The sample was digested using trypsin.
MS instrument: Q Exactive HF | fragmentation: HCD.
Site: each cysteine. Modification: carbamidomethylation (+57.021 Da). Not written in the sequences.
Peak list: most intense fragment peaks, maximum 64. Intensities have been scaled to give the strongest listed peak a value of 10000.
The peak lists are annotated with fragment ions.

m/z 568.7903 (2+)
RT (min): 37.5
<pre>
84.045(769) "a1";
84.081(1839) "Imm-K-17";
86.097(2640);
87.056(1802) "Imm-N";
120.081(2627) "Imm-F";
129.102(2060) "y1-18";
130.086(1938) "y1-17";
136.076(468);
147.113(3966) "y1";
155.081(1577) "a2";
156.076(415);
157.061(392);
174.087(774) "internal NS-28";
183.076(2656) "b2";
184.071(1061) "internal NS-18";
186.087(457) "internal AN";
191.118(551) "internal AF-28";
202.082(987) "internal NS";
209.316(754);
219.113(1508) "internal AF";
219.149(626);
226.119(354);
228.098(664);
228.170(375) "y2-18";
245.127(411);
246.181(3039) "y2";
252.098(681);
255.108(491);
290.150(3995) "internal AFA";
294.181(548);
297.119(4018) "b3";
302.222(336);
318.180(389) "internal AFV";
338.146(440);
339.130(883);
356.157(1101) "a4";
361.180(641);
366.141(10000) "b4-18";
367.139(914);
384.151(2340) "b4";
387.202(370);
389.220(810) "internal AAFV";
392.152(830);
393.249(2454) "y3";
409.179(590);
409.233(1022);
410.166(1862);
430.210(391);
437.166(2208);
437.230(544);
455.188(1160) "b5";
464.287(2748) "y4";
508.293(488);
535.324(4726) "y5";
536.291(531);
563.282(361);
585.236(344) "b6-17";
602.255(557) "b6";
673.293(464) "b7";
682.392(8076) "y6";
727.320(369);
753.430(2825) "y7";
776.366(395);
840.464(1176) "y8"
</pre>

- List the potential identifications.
  #1 (pyro)-QANSAFAAFVK | confident, 99%

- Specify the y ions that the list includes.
  y1, y2, y3, y4, y5, y6, y7 and y8.